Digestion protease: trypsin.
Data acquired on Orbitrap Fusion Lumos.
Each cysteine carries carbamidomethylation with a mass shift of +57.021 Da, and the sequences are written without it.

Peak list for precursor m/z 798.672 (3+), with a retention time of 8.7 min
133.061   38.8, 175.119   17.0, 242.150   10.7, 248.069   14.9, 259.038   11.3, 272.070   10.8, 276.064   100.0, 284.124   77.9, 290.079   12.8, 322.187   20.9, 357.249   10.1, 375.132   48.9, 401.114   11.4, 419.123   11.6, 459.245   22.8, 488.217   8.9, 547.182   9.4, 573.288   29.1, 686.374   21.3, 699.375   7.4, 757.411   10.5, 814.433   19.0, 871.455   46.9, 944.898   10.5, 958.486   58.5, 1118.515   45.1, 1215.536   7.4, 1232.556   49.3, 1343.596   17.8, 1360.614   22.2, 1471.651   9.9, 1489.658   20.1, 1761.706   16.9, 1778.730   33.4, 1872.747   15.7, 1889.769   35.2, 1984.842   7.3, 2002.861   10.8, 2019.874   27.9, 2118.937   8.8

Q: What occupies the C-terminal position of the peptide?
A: R, that is, arginine.

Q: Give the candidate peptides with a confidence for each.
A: DCVLQCEEQNCSGGALNHFR - 99%

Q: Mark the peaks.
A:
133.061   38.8 [?], 175.119   17.0 [y1], 242.150   10.7 [int(LQ)], 248.069   14.9 [a2], 259.038   11.3 [?], 272.070   10.8 [int(CE-H2O)], 276.064   100.0 [b2], 284.124   77.9 [?], 290.079   12.8 [int(CE)], 322.187   20.9 [y2], 357.249   10.1 [?], 375.132   48.9 [b3], 401.114   11.4 [int(CEE-H2O)], 419.123   11.6 [int(CEE)], 459.245   22.8 [y3], 488.217   8.9 [b4], 547.182   9.4 [int(QCEE)], 573.288   29.1 [y4], 686.374   21.3 [y5], 699.375   7.4 [?], 757.411   10.5 [y6], 814.433   19.0 [y7], 871.455   46.9 [y8], 944.898   10.5 [y16-H2O++], 958.486   58.5 [y9], 1118.515   45.1 [y10], 1215.536   7.4 [y11-NH3], 1232.556   49.3 [y11], 1343.596   17.8 [y12-NH3], 1360.614   22.2 [y12], 1471.651   9.9 [y13-H2O], 1489.658   20.1 [y13], 1761.706   16.9 [y15-NH3], 1778.730   33.4 [y15], 1872.747   15.7 [?], 1889.769   35.2 [y16-NH3], 1984.842   7.3 [?], 2002.861   10.8 [y17-NH3], 2019.874   27.9 [y17], 2118.937   8.8 [y18]

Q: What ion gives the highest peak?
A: The annotation at m/z 276.064 is b2, which stands for the first 2 residues (DC), charge 1+.

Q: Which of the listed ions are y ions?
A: y1, y2, y3, y4, y5, y6, y7, y8, y9, y10, y11, y12, y13, y15, y17 and y18.

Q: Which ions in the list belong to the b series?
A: b2, b3 and b4.

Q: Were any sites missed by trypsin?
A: Missed cleavages: none.